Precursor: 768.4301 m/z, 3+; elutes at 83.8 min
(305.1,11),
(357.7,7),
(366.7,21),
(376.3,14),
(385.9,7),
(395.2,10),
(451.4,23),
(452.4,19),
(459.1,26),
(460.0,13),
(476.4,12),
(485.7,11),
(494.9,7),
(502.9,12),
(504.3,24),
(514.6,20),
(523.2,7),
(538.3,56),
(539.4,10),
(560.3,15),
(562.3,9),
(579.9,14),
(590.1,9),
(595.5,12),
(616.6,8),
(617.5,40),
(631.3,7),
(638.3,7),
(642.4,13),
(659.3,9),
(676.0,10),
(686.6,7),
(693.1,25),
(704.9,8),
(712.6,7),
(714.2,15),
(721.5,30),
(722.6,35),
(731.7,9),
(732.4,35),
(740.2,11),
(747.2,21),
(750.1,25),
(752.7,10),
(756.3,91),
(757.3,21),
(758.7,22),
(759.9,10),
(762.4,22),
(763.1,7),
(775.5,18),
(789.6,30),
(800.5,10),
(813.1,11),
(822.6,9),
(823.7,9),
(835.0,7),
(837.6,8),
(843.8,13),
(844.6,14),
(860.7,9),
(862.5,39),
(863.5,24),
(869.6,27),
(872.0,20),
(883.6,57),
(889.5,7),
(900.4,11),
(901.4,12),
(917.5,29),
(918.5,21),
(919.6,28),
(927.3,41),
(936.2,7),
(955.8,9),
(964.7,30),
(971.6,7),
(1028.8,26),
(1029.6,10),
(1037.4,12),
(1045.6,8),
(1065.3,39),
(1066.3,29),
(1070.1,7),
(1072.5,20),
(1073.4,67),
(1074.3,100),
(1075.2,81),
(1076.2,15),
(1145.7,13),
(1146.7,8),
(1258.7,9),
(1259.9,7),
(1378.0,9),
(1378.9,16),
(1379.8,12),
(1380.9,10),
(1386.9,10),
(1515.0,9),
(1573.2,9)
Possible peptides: {"[+304.2071]-AGAISASGPELQGAGH[+57.0215]SK[+304.2071]": 0.90}
PTMs: a TMTpro tag on the N-terminus, carbamidomethylation on H16 and a TMTpro tag on K18
Error: +6.9 ppm
Share of listed intensity explained: 43%
From protein: Neuroblast differentiation-associated protein AHNAK (AHNAK, Q09666)
Protein positions: 226-243
Protein's organism: Homo sapiens
Precursor neutral mass: 2302.268 Da
Order not shown by the fragments: P9-E10
Annotation: 883.6 [b(16)(2+)], 538.3 [y(2)], 927.3 [b(17)(2+)], 617.5 [b(4)], 862.5 [b(7)], 722.6 [b(13)(2+)], 732.4 [y(3)], 721.5 [y(11)(2+)], 964.7 [y(17)(2+)], 789.6 [y(4)], 917.5 [y(6)], 919.6 [b(8)], 693.1 [y(10)(2+)], 504.3 [b(3)], 863.5 [b(7) iso1], 451.4 [y(1)], 762.4 [precursor-H2O(3+)], 918.5 [y(6) iso1], 366.7 [y(3)(2+)], 775.5 [b(6)], 376.3 [b(1)], 579.9 [y(8)(2+)], 1145.7 [b(10)], 843.8 [y(14)(2+)], 476.4 [a(3)], 900.4 [y(15)(2+) or y(6)-NH3], 1386.9 [b(12)], 539.4 [y(2) iso1], 395.2 [y(4)(2+)], 800.5 [y(13)(2+)], 1258.7 [b(11)], 1515.0 [b(14)], 1045.6 [y(7)], 1146.7 [b(10) iso1], 936.2 [y(16)(2+)], 523.2 [y(7)(2+)], 712.6 [y(11)-H2O(2+)], 686.6 [b(5)-H2O], 835.0 [y(14)-H2O(2+)]

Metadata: The sample comes from Homo sapiens. Conditions of this sample: strain: HEK293A; material: cells; extract: streptavidin pulldown of biotinylated proteins; multiplexed conditions: Galphaq(Q209L)-TurboID, Galphaq(wild type)-TurboID, TurboID-CaaX control. Protease for the digest: trypsin. Spectra were recorded on Orbitrap Fusion using CID fragmentation. Fragment tolerance: 0.5 m/z.